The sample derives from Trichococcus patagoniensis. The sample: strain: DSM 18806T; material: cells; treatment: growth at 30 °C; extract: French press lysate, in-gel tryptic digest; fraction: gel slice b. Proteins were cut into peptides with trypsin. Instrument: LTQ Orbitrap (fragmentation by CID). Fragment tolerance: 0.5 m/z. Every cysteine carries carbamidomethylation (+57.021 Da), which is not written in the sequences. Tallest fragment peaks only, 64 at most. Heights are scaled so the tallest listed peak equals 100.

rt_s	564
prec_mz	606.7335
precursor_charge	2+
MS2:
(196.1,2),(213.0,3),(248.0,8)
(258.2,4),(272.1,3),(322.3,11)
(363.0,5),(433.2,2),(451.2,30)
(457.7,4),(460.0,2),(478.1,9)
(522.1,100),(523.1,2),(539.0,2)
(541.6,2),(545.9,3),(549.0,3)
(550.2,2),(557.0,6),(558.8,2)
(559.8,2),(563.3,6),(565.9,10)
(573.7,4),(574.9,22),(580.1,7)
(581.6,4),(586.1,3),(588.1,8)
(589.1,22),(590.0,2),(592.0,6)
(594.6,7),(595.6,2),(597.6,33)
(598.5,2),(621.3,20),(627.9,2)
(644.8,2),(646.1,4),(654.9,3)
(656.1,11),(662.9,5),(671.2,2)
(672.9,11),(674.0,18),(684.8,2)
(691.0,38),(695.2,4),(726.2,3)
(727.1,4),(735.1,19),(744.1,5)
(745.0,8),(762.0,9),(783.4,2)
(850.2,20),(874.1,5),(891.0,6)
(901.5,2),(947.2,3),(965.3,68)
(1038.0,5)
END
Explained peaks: [(322.3, "y_2+ +M(+15.99)R"), (451.2, "y_3+ +E"), (522.1, "y_4+ +A"), (621.3, "y_5+ +V"), (735.1, "y_6+ +N"), (850.2, "y_7+ +D"), (965.3, "y_8+ +D"), (563.3, "y_9++ +C"), (248.0, "b_2+ +SC"), (363.0, "b_3+ +D"), (478.1, "b_4+ +D"), (592.0, "b_5+ +N"), (691.0, "b_6+ +V"), (762.0, "b_7+ +A"), (947.2, "y_8-H2O+"), (460.0, "b_4-H2O+"), (574.9, "b_5-NH3+"), (672.9, "b_6-H2O+"), (674.0, "b_6-NH3+"), (744.1, "b_7-H2O+"), (745.0, "b_7-NH3+"), (874.1, "b_8-NH3+"), (597.6, "parent-H2O++"), (523.1, "y_4+ isotope")]
Top candidate: SCDDNVAEM(+15.99)R
Estimated probability: 99%
Other contenders: nothing close
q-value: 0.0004